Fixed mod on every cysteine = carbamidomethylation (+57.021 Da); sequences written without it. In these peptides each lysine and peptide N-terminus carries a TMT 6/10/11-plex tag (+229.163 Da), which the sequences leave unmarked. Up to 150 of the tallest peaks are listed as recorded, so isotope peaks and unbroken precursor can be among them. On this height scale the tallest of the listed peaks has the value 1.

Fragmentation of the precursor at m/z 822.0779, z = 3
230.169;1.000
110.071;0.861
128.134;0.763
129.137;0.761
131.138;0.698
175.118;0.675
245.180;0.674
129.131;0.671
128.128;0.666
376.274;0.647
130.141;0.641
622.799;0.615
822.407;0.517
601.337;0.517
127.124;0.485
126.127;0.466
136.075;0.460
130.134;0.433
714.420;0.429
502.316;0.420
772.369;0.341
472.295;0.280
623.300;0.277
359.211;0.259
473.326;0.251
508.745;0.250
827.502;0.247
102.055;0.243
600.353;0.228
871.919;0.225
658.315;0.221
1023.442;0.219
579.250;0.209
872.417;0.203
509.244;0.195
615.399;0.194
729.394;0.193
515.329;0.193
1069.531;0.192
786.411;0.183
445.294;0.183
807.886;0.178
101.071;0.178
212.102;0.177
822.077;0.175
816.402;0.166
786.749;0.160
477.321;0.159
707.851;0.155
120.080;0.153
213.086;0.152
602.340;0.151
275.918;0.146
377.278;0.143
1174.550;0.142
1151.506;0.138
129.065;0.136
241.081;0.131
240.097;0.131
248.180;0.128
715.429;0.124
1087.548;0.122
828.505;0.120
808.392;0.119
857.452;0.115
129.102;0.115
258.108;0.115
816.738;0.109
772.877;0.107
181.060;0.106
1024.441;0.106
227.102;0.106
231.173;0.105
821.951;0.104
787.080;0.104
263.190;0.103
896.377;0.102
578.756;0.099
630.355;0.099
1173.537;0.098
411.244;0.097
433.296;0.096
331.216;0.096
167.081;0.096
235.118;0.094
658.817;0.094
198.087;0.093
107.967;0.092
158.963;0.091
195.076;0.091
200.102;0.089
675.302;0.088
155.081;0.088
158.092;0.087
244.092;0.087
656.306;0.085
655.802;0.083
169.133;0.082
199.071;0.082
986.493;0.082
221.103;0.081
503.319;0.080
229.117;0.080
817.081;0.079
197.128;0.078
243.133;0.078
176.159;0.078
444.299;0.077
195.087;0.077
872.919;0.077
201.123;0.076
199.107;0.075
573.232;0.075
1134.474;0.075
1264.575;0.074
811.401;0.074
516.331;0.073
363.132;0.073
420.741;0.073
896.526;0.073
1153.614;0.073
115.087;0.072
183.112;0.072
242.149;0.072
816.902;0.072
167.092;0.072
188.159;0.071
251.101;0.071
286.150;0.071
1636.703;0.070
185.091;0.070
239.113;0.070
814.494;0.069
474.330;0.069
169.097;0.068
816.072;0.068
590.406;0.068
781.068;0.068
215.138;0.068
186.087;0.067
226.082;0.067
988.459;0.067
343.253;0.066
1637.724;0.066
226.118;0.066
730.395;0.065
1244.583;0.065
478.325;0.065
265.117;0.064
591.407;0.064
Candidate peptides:
- EIQEQETLLQGYQQENER	99%
Elemental formula: C101[13C]4H167N28[15N]O39 | Precursor mass error: +1.5 ppm | Taxon: Mus musculus
What each peak is:
* 101.07 = imm(Q)
* 102.06 = imm(E)
* 126.13 = reporter
* 127.12 = reporter
* 128.13 = reporter
* 128.13 = reporter
* 129.13 = reporter
* 129.14 = reporter
* 130.13 = reporter
* 130.14 = reporter
* 131.14 = reporter
* 136.08 = imm(Y)
* 158.09 = y1-NH3
* 175.12 = y1
* 230.17 = whole tag
* 231.17 = whole tag isotope
* 265.12 = y4-H2O^2+
* 286.15 = y2-H2O
* 331.22 = a1
* 359.21 = b1
* 444.30 = a2
* 472.30 = b2
* 600.35 = b3
* 675.30 = y5
* 729.39 = b4
* 730.40 = b4 isotope
* 816.07 = precursor-H2O^3+
* 816.40 = precursor-NH3^3+
* 816.74 = precursor-NH3^3+ isotope
* 822.08 = precursor^3+
* 857.45 = b5
* 986.49 = b6
* 1023.44 = y8
* 1024.44 = y8 isotope
* 1069.53 = b7-H2O
* 1087.55 = b7
* 1134.47 = y9-NH3
* 1151.51 = y9
* 1264.58 = y10

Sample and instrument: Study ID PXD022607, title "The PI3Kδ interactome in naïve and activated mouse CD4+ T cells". The sample is from Mus musculus. Sample details: material: CD4+ T cell blasts; extract: streptavidin affinity purification; mixed: p110δ-AviTag vs control pull-down, unstimulated vs TCR-stimulated. The digesting enzyme was trypsin. Precursors were fragmented using HCD; instrument: Q Exactive Plus.